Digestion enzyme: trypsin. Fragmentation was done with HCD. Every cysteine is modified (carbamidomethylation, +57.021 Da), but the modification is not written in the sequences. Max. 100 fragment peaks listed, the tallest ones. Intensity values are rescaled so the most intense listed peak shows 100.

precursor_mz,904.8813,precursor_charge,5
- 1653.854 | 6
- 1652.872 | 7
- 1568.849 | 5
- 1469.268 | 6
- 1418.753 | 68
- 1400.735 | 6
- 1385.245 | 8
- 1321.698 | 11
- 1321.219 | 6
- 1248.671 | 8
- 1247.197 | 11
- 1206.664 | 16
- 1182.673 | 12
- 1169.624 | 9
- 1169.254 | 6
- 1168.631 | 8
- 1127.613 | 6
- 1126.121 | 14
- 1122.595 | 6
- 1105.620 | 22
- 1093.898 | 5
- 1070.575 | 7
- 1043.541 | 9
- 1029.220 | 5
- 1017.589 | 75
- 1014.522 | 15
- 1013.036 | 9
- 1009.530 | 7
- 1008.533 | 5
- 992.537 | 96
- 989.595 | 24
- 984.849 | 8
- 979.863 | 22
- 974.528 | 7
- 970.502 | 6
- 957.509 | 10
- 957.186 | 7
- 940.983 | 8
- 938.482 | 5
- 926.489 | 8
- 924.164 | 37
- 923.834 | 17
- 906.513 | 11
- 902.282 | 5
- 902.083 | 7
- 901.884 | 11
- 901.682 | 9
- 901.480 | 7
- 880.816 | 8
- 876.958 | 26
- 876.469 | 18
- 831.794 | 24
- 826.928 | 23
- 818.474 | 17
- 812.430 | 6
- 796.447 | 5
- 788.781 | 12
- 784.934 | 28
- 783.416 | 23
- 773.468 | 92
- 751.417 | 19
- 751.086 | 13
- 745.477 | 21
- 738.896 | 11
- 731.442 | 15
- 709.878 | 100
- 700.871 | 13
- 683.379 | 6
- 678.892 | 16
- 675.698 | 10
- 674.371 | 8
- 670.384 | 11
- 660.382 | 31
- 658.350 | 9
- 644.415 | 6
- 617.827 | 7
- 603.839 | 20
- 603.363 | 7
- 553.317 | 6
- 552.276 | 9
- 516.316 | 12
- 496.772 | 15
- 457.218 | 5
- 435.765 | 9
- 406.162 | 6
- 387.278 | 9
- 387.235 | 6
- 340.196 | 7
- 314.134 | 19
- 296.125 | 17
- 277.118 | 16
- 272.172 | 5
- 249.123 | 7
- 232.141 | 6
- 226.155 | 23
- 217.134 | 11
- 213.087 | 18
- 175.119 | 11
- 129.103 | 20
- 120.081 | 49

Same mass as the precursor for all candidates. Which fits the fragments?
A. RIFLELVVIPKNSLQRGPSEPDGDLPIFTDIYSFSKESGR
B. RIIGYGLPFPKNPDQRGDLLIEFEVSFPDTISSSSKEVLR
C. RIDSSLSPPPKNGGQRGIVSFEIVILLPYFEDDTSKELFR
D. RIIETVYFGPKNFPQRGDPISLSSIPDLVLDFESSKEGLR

B, that is, RIIGYGLPFPKNPDQRGDLLIEFEVSFPDTISSSSKEVLR. A count of matched b and y ions gives 2 for A, 43 for B, 1 for C and 3 for D.

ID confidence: 0.99
Peak identities: y1 = 175.119 | y3 = 387.278 | y4 = 516.316 | y5 = 644.415 | y6 = 731.442 | y7 = 818.474 | y9 = 992.537 | y9(2+) = 496.772 | y10 = 1105.620 | y10(2+) = 553.317 | y11 = 1206.664 | y11(2+) = 603.839 | y12 = 1321.698 | y13 = 1418.753 | y13(2+) = 709.878 | y14(2+) = 783.416 | y15 = 1652.872 | y15(2+) = 826.928 | y16(2+) = 876.469 | y17(2+) = 940.983 | y18(2+) = 1014.522 | y22(2+) = 1248.671 | y26(3+) = 984.849 | b5 = 603.363 | b6 = 660.382 | b7 = 773.468 | b7(2+) = 387.235 | b8(2+) = 435.765 | b9 = 1017.589 | b12(2+) = 678.892 | b14 = 1568.849 | b14(2+) = 784.934 | b18(2+) = 1013.036 | b18(3+) = 675.698 | b20(2+) = 1126.121 | b20(3+) = 751.086 | b21(2+) = 1182.673 | b21(3+) = 788.781 | b22(2+) = 1247.197 | b22(3+) = 831.794 | b23(3+) = 880.816 | b24(2+) = 1385.245 | b24(3+) = 923.834 | y9-18 = 974.528 | y13-18 = 1400.735 | y13-18(2+) = 700.871 | b12-17(2+) = 670.384 | b26-18(2+) = 1469.268 | a7 = 745.477 | a9 = 989.595 | precursor-17(5+) = 901.480 | internal PD = 213.087 | internal PK = 226.155 | internal EF-28 = 249.123 | internal EF = 277.118 | internal PDT-18 = 296.125 | internal PDT = 314.134 | internal PKN = 340.196 | internal EFE = 406.162 | internal DQRG = 457.218 | internal PKNPD = 552.276 | imm(F) = 120.081 | b20(3+) 13C = 751.417 | precursor-17(5+) 13C = 901.682 | precursor-17(5+) 13C2 = 901.884 | precursor-17(5+) 13C3 = 902.083 | b24(3+) 13C = 924.164